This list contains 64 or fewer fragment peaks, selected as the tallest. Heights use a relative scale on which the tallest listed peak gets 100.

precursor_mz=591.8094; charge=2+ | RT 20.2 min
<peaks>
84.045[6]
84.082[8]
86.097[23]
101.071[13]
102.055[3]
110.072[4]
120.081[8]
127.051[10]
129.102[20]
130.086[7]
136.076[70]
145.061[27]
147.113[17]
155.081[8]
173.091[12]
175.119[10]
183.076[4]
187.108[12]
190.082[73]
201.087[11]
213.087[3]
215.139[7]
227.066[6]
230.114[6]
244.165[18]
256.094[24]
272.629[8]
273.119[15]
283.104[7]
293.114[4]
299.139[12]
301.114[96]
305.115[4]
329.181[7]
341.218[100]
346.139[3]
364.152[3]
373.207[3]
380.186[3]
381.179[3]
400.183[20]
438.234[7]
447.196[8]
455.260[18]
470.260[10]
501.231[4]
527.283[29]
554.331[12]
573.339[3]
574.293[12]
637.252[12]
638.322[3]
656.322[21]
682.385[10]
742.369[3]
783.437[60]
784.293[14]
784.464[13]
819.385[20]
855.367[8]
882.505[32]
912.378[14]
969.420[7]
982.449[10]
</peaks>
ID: (+57.02)-DQVTQVNPPK [0.70]; another sequence or form [0.30]
Precursor neutral mass: 1181.604 Da
Peak identities: 84.05 is immonium Q-NH3, 84.08 is immonium K-NH3, 101.07 is immonium Q, 129.10 is y1-H2O+, 130.09 is y1-NH3+, 145.06 is a1+, 147.11 is y1+, 230.11 is internal TQ, 244.17 is y2+, 273.12 is a2+, 283.10 is b2-H2O+, 301.11 is b2+, 329.18 is internal QVT, 341.22 is y3+, 400.18 is b3+, 438.23 is y4-NH3+, 455.26 is y4+, 501.23 is b4+, 554.33 is y5+, 682.39 is y6+, 783.44 is y7+, 882.51 is y8+

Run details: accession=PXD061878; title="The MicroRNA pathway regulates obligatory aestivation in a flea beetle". Sample: Psylliodes chrysocephalus. The digesting enzyme was trypsin. Instrument = Q Exactive; fragmentation = HCD.